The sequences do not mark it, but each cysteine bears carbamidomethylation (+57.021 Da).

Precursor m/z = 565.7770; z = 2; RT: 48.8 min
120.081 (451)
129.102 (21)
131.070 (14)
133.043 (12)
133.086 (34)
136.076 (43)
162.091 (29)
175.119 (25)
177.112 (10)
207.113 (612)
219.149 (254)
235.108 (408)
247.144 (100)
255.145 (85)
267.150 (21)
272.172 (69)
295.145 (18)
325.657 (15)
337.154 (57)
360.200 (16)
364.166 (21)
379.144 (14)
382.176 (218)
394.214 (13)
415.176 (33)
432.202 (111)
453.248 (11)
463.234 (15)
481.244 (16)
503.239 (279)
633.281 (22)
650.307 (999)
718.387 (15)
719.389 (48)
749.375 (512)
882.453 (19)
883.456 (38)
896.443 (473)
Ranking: {"SFFVFACPR": "99%"}
PTMs: only the fixed ones; Precursor mass error: +1.4 ppm; Share of listed intensity explained: 93%; Bond coverage: 7 of 8; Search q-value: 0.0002; Protein: Eukaryotic translation initiation factor 3 subunit L (eIF3l, Q9VTU4); Location: 383-391; Neutral mass: 1129.539 Da
Annotated peaks:
120.081 (451) (immonium F)
129.102 (21) (unknown)
131.070 (14) (unknown)
133.043 (12) (immonium C(cam))
133.086 (34) (unknown)
136.076 (43) (unknown)
162.091 (29) (unknown)
175.119 (25) (y1)
177.112 (10) (unknown)
207.113 (612) (a2)
219.149 (254) (internal FV-CO)
235.108 (408) (b2)
247.144 (100) (internal FV)
255.145 (85) (y2-NH3)
267.150 (21) (internal FF-CO)
272.172 (69) (y2)
295.145 (18) (internal FF)
325.657 (15) (y5++)
337.154 (57) (unknown)
360.200 (16) (unknown)
364.166 (21) (b3-H2O)
379.144 (14) (internal FAC)
382.176 (218) (b3)
394.214 (13) (internal FFV)
415.176 (33) (y3-NH3)
432.202 (111) (y3)
453.248 (11) (a4)
463.234 (15) (b4-H2O)
481.244 (16) (b4)
503.239 (279) (y4)
633.281 (22) (y5-NH3)
650.307 (999) (y5)
718.387 (15) (unknown)
719.389 (48) (unknown)
749.375 (512) (y6)
882.453 (19) (unknown)
883.456 (38) (unknown)
896.443 (473) (y7)

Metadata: The sample was obtained from Drosophila melanogaster. Sample conditions: material: ovary; extract: streptavidin-enriched biotinylated peptides. Proteins were digested with trypsin. The measurements used Orbitrap Eclipse as the mass spectrometer and HCD for fragmentation.